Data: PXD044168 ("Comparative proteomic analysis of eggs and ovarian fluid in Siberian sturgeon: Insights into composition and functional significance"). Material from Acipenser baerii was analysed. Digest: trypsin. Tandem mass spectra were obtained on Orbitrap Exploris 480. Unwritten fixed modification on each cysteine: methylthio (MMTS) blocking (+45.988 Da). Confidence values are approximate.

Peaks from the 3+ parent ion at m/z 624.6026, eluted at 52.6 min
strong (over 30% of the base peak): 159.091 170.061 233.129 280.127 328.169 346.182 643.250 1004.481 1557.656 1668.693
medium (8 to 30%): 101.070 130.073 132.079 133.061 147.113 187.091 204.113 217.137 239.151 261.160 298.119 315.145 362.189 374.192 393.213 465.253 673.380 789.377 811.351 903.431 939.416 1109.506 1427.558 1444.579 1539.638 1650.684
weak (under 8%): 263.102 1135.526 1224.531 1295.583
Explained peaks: 147.11 [y1], 811.35 [y7], 939.42 [y8], 1109.51 [y10], 1224.53 [y11], 1295.58 [y12], 1444.58 [y13], 1557.66 [y14], 315.15 [b2], 1427.56 [y13-NH3], 1539.64 [y14-H2O], 1668.69 [y15-NH3], 298.12 [b2-NH3], 101.07 [imm. Q], 159.09 [imm. W]
Best hit: WQICADAVQPSNQESK plus a sodium ion in place of a proton (+21.982 Da), site not determined
Estimated probability: 90%
Neutral mass: 1870.786 Da